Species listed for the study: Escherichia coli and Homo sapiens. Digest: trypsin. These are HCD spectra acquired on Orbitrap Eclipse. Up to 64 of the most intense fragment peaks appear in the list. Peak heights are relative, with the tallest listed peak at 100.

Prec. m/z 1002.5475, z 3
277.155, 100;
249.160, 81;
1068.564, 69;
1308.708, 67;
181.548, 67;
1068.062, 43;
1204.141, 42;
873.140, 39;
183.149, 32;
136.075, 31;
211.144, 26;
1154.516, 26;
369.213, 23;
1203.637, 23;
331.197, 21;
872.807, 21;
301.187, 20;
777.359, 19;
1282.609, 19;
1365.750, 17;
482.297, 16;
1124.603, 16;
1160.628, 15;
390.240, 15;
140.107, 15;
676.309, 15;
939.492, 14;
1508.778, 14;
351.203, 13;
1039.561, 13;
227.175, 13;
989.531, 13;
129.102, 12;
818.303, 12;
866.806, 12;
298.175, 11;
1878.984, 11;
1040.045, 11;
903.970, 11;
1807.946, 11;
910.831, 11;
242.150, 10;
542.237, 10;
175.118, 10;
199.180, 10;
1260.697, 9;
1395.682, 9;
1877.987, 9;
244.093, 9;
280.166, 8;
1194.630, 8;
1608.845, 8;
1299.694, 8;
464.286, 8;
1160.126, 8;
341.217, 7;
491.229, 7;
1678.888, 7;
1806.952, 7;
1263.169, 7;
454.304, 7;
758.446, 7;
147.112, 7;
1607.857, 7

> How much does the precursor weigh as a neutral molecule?
Neutral mass = 3 × (m/z − 1.00728) = 3004.621 Da.

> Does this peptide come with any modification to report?
Yes. Present: carbamidomethylation on C27.

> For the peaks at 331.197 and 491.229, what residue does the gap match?
Observed 160.032, residue mass 160.031, matched to cysteine (C) with carbamidomethylation.

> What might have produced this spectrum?
YLLPLSALGTVAGAAVLLKDYVTGGAC(cam)PSK
Match probability: 99%

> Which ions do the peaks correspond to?
  277.155 b2+
  249.160 a2+
  1068.564 y22++ iso1
  1308.708 y27++
  1068.062 y22++
  1204.141 y25++ iso1
  873.140 y27+++ iso1
  183.149 internal LP-CO
  136.075 immonium Y
  211.144 internal LP
  1154.516 y11+
  369.213 internal PLSA
  1203.637 y25++
  331.197 y3+
  872.807 y27+++
  777.359 y8+
  1282.609 y12+
  482.297 internal PLSAL
  1124.603 y23++
  1160.628 y24++ iso1
  390.240 b3+
  676.309 y7+
  939.492 y19++
  1508.778 y14+
  1039.561 y21++
  227.175 internal LL
  129.102 y1-H2O+
  298.175 internal PLS
  1878.984 y19+ iso1
  903.970 y18++
  1807.946 y18+ iso1
  242.150 internal ALG
  199.180 internal LL-CO
  1395.682 y13+
  1877.987 y19+
  280.166 internal PLS-H2O
  1194.630 y25-H2O++
  1299.694 y27-H2O++
  1160.126 y24++
  491.229 y4+
  1678.888 y16+
  1806.952 y18+
  758.446 b7+
  147.112 y1+
  1607.857 y15+